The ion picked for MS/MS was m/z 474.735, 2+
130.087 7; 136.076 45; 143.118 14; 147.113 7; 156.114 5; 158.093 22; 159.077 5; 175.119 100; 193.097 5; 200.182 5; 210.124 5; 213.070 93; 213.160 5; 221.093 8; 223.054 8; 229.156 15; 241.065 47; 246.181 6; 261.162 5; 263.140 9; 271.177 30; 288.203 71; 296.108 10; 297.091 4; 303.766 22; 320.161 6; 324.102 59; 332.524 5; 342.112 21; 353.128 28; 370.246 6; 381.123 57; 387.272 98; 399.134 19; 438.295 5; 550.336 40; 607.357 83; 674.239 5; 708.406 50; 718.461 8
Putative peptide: C(pyrocam)PTGYVLR
ID confidence: medium, 75%
Next best: none
Matched peaks: [(136.076, "immonium Y"), (158.093, "y1-NH3+"), (159.077, "int(TG)"), (175.119, "y1+"), (193.097, "int(GY-CO)"), (213.070, "a2+"), (213.160, "int(VL)"), (221.093, "int(GY)"), (223.054, "b2-H2O+"), (241.065, "b2+"), (263.140, "int(YV)"), (271.177, "y2-NH3+"), (288.203, "y2+"), (320.161, "int(GYV)"), (324.102, "b3-H2O+"), (342.112, "b3+"), (370.246, "y3-NH3+"), (381.123, "b4-H2O+"), (387.272, "y3+"), (399.134, "b4+"), (550.336, "y4+"), (607.357, "y5+"), (708.406, "y6+")]

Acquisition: The sample comes from Equus caballus. Sample details: material: dental pulp of cheek tooth; extract: guanidine hydrochloride extract. Digestion protease: trypsin. Acquisition was done on Q Exactive HF.